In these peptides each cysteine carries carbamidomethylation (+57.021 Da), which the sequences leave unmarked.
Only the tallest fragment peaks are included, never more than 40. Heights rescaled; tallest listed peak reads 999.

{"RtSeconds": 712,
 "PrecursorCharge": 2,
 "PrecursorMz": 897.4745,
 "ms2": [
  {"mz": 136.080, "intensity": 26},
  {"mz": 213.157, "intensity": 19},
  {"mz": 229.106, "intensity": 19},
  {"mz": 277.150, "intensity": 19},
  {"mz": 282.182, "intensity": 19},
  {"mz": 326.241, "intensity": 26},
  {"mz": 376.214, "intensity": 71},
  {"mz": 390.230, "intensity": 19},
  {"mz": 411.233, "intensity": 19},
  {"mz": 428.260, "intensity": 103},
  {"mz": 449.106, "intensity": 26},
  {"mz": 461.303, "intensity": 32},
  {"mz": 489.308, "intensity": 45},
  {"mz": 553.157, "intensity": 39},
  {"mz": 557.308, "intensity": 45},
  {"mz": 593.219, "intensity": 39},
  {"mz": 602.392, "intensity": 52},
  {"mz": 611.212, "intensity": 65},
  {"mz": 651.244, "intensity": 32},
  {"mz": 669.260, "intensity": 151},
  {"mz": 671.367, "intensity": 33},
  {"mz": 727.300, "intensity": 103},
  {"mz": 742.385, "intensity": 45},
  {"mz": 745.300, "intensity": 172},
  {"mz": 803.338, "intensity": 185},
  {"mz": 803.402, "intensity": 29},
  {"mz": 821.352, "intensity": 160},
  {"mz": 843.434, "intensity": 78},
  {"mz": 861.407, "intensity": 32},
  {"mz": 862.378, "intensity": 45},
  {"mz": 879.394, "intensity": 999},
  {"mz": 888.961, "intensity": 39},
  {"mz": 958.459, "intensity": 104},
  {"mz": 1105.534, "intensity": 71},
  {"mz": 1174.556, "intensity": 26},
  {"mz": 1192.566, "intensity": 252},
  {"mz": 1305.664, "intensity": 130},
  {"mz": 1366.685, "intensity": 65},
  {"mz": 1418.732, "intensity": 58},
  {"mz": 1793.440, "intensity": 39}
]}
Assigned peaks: y4 at 428.26, y5 at 557.31, y7 at 742.39, y8 at 843.43, y9 at 958.46, y10 at 1105.53, y11 at 1192.57, y12 at 1305.66, y13 at 1418.73, b2 at 213.16, b4 at 489.31, b5 at 602.39, b12 at 1366.69, y4-NH3 at 411.23, y11-H2O at 1174.56, prec-NH3^2 at 888.96
Hits:
* VLYLLSFDTANEPVGR, probability 99%
Formula: C82H128N20O25 | Calculated mass: 1792.9359 Da | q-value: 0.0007 | Precursor neutral mass: 1792.934 Da | Order not shown by the fragments: V1-L2, A10-N11, P13-R16

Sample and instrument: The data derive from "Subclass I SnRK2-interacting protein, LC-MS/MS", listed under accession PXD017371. Sample source (organism): Arabidopsis thaliana. Sample conditions: material: seedlings, GFP immunoprecipitate; extract: anti-GFP co-immunoprecipitation. Proteins were subjected to digestion with trypsin. Spectrometer: TripleTOF 5600.